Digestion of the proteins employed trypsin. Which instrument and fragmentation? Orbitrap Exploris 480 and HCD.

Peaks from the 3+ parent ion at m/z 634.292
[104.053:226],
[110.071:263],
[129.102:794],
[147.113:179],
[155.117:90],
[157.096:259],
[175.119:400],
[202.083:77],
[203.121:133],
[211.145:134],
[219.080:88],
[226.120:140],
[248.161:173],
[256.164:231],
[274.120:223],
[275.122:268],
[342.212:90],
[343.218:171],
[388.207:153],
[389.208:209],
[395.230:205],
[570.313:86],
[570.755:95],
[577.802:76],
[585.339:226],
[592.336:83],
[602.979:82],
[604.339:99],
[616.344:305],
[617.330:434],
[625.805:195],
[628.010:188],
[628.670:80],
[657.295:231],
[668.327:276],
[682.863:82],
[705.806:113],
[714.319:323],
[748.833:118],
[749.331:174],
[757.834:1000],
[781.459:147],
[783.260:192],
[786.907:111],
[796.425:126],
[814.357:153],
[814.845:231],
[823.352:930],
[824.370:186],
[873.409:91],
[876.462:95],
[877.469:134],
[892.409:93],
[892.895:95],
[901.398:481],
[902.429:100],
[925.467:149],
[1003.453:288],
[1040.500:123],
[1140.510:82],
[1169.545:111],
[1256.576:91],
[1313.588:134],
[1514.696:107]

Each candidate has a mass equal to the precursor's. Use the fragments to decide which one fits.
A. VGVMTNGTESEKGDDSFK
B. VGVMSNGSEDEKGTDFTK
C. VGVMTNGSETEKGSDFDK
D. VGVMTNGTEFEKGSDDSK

B, i.e. VGVMSNGSEDEKGTDFTK.

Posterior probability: 99%
Matched peaks: 147.11 [y1] | 248.16 [y2] | 395.23 [y3] | 668.33 [y6] | 796.43 [y7] | 925.47 [y8] | 1040.50 [y9] | 1169.55 [y10] | 1256.58 [y11] | 1313.59 [y12] | 657.30 [y12^2] | 714.32 [y13^2] | 757.83 [y14^2] | 823.35 [y15^2] | 901.40 [y17^2] | 157.10 [b2] | 256.16 [b3] | 705.81 [y13-17^2] | 748.83 [y14-18^2] | 749.33 [y14-17^2] | 814.36 [y15-18^2] | 814.85 [y15-17^2] | 892.41 [y17-18^2] | 892.90 [y17-17^2] | 129.10 [a2] | 202.08 [internal-SN] | 219.08 [internal-MS] | 104.05 [immonium M]